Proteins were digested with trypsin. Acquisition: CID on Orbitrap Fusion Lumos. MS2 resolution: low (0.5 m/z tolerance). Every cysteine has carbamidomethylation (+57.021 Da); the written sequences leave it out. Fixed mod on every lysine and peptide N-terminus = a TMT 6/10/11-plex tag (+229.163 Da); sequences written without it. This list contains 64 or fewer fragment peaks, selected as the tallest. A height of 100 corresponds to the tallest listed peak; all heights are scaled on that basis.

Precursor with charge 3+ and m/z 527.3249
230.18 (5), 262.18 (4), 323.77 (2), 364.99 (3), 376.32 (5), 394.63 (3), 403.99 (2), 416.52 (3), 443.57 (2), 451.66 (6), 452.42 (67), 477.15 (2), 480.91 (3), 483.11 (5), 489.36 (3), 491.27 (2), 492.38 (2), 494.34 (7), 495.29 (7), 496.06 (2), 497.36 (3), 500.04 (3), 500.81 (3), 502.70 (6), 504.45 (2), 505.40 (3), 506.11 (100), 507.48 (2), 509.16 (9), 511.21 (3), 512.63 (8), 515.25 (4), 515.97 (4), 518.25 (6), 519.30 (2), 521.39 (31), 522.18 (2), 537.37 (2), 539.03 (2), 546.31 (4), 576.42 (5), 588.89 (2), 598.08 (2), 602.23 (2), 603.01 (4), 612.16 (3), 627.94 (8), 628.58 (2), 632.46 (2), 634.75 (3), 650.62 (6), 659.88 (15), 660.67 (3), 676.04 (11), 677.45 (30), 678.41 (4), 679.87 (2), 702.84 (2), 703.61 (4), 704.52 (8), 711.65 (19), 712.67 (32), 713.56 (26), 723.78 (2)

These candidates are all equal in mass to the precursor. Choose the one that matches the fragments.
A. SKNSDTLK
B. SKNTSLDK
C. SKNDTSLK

C: SKNDTSLK.

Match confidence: 0.98
Fragment ions:
376.32 y1
452.42 b4²⁺
489.36 y2
521.39 prec-H2O³⁺
576.42 y3
677.45 y4
678.41 y4+i